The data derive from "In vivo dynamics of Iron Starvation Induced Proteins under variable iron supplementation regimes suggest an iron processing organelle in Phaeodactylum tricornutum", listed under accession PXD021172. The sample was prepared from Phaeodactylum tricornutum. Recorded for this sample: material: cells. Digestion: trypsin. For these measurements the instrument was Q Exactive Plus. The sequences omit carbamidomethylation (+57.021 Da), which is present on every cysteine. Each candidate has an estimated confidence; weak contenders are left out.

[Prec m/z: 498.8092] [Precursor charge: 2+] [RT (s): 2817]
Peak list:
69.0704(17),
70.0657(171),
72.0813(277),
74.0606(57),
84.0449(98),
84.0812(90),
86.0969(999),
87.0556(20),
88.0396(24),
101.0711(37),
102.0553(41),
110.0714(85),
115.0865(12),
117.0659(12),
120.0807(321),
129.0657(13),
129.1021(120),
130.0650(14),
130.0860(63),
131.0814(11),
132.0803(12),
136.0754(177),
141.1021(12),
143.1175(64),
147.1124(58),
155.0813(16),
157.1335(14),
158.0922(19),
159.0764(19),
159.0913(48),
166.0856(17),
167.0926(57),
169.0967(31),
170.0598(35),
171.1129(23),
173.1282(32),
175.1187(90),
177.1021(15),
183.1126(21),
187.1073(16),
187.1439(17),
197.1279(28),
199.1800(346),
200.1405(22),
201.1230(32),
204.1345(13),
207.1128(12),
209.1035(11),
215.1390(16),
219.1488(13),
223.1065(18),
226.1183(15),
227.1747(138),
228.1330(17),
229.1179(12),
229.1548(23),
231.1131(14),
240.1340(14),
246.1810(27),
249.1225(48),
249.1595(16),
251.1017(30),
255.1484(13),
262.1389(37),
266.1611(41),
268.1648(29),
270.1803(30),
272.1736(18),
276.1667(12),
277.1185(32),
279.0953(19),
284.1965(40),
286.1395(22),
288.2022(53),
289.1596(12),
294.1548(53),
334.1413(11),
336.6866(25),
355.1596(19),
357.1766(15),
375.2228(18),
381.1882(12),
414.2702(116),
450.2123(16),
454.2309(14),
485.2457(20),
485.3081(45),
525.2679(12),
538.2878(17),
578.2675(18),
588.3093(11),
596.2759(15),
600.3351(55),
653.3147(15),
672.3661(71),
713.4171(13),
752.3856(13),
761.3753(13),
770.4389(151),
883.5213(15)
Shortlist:
1. LLGIDAPAVK, 99%
Mods: none | Molecular formula: C46H81N11O13 | Calculated monoisotopic mass: 995.6015 Da | Share of listed intensity explained: 58%
Annotated peaks:
y1: 147.1124
y2: 246.1810
y4: 414.2702
y5: 485.3081
y6: 600.3351
y7: 713.4171
y8: 770.4389
y9: 883.5213
b2: 227.1747
b3: 284.1965
y1-H2O: 129.1021
y1-NH3: 130.0860
y2-NH3: 229.1548
a2: 199.1800
int(AP-CO): 141.1021
int(LG-CO): 143.1175
int(AP): 169.0967
int(LG): 171.1129
int(ID-CO): 201.1230
int(ID): 229.1179
int(APA): 240.1340
int(PAV): 268.1648
int(GID): 286.1395
int(DAPA): 355.1596
int(GIDA): 357.1766
immonium P: 70.0657
immonium V: 72.0813
immonium K-NH3: 84.0812
immonium L/I: 86.0969
immonium D: 88.0396